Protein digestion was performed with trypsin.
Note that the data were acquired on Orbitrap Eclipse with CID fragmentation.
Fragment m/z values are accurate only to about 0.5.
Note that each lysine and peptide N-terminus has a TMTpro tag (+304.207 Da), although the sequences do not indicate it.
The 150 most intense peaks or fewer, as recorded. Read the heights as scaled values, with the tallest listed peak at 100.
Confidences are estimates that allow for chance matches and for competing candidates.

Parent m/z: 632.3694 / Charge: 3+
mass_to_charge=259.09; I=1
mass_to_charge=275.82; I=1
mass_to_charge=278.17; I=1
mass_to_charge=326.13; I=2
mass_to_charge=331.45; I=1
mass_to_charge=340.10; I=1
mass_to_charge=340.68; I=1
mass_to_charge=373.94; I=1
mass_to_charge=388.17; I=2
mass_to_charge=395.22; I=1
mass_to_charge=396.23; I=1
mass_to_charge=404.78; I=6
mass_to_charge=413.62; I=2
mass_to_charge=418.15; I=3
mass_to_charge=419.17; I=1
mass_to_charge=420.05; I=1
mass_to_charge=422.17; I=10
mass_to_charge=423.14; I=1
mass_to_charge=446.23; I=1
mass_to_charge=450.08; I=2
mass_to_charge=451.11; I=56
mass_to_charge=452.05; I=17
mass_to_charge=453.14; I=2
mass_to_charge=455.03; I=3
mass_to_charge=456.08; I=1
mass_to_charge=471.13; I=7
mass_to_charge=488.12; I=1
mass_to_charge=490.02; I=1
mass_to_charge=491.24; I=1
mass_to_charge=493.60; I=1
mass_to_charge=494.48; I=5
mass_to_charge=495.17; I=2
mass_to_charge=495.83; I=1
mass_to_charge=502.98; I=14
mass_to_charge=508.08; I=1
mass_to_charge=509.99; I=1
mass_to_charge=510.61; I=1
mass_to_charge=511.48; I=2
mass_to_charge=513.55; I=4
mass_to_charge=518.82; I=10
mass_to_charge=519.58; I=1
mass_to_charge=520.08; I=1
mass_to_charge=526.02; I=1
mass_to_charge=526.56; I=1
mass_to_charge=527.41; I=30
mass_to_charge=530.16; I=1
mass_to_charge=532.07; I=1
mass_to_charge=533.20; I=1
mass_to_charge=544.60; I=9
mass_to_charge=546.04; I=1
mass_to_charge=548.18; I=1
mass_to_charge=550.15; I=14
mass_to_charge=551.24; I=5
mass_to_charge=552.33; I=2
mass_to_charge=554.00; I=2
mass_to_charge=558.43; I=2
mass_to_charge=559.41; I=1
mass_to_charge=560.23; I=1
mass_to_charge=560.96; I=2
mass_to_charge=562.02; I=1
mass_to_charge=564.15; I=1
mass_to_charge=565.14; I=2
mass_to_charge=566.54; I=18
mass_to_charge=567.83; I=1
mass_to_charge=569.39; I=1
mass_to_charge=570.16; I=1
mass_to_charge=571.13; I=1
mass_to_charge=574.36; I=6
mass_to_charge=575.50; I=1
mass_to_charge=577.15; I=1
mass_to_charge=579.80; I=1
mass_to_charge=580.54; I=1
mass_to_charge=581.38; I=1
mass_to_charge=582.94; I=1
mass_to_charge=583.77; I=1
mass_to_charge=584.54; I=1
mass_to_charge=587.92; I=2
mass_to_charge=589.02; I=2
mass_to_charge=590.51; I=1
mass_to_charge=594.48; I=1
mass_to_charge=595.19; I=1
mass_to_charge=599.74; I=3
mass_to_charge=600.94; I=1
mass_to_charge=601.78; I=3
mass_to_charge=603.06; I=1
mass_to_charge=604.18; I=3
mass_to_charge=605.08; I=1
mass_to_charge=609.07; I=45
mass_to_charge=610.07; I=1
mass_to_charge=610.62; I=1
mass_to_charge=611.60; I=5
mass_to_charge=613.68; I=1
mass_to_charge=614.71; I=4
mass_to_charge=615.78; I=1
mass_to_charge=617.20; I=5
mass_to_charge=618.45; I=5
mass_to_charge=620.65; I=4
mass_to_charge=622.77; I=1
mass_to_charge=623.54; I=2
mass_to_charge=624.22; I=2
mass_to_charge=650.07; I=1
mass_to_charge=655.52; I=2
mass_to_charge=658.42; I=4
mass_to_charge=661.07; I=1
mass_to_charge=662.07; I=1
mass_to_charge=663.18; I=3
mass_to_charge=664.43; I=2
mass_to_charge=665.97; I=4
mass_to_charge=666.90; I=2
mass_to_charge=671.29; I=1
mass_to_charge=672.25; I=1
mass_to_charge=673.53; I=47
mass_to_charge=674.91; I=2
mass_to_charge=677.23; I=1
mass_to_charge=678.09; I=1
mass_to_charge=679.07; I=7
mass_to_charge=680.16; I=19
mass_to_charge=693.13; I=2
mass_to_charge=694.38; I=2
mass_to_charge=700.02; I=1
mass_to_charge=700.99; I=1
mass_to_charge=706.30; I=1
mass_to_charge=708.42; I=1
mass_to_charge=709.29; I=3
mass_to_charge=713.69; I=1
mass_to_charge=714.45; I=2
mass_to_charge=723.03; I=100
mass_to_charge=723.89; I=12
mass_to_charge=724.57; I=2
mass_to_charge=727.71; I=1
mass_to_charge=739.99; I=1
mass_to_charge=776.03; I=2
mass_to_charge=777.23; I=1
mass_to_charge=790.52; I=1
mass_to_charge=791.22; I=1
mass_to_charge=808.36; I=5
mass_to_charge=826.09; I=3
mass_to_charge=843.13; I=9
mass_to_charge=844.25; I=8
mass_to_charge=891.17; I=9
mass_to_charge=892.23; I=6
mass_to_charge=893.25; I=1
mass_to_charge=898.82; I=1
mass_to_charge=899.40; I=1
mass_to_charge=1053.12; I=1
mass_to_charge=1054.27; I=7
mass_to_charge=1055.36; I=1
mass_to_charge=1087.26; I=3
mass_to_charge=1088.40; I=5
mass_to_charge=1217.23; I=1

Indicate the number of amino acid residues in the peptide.
It has 12 residues.

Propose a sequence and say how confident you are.
ISLSADPVEEVK (almost certain)

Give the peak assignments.
451.11	y1
550.15	y2
679.07	y3
808.36	y4
404.78	y4²⁺
502.98	y6²⁺
418.15	b1
891.17	b6
1087.26	b8
544.60	b8²⁺
609.07	b9²⁺
673.53	b10²⁺
723.03	b11²⁺
599.74	b9-H2O²⁺
419.17	b1+i
452.05	y1+i
551.24	y2+i
892.23	b6+i

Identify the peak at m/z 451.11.
m/z 451.11 is labelled y1, which refers to the last residue (K), charge 1+.

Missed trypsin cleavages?
It has none.

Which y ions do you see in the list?
y1, y2, y3, y4 and y6.